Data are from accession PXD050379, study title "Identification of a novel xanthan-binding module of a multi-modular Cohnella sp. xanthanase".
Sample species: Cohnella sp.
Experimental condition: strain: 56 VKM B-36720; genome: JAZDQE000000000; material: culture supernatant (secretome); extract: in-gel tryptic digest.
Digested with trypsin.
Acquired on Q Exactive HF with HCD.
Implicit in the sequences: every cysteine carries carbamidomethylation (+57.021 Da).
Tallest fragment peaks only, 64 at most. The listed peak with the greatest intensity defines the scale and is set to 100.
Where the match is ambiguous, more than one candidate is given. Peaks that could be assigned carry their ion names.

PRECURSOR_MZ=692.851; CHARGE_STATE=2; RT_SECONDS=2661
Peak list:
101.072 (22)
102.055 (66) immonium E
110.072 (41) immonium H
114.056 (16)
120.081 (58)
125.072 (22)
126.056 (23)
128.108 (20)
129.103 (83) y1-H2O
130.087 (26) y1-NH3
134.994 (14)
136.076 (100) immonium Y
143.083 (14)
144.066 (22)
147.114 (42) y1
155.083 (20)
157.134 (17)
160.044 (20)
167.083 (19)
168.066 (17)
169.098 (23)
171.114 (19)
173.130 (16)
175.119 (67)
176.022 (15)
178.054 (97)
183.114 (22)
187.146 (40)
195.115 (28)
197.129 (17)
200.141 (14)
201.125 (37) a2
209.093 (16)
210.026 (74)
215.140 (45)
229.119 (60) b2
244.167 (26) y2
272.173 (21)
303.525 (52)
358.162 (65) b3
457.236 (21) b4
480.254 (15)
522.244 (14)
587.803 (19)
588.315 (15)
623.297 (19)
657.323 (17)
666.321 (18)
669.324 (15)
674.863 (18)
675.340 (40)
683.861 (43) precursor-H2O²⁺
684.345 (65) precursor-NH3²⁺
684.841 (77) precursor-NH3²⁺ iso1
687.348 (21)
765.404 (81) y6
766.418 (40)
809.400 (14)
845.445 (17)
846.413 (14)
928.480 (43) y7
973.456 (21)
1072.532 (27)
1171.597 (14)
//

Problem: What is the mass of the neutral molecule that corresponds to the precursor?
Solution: 1383.687 Da. Working: subtract the proton mass 1.00728 from the m/z, then multiply by 2.

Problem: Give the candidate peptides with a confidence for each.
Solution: LDEVYPWTHPK
Reliability: 98%

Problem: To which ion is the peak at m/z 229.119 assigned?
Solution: m/z 229.119 is assigned as b2, that is, the first 2 residues (LD), charge 1+.